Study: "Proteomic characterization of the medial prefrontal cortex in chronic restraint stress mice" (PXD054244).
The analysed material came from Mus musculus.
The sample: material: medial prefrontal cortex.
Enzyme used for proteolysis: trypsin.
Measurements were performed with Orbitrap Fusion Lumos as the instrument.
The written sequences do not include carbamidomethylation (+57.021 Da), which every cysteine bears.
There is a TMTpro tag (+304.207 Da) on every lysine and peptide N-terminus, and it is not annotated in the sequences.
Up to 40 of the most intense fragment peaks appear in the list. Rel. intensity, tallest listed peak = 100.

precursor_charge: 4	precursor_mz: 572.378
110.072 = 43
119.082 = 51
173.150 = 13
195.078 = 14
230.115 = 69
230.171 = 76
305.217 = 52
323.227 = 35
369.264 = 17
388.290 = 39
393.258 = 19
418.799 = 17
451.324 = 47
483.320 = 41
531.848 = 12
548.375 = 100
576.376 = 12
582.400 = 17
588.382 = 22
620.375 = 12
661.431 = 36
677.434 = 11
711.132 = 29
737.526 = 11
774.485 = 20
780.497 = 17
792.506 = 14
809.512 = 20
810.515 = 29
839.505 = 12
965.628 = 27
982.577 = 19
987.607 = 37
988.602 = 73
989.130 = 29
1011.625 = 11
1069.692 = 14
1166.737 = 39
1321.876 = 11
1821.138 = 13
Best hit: KVEPPFKPK - 99%
Molecular formula: C84[13C]28H184N16[15N]8O24; Calculated mass: 2285.4618 Da; Cleavages seen: 6 of 8; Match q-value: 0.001; From protein: Protein kinase C delta type (Prkcd, P28867); Protein positions: 613-621; Species: Mus musculus; Precursor neutral mass: 2285.483 Da; Order taken from the database: P5-K7
Marked peaks: {"y1": 451.32, "y2": 548.38, "y6²⁺": 661.43, "b1": 737.53, "b1²⁺": 369.26, "b2²⁺": 418.80, "b3": 965.63, "b3²⁺": 483.32, "b4²⁺": 531.85, "int(PFK)": 677.43, "int(PPFK)": 774.49, "intact tag": 305.22}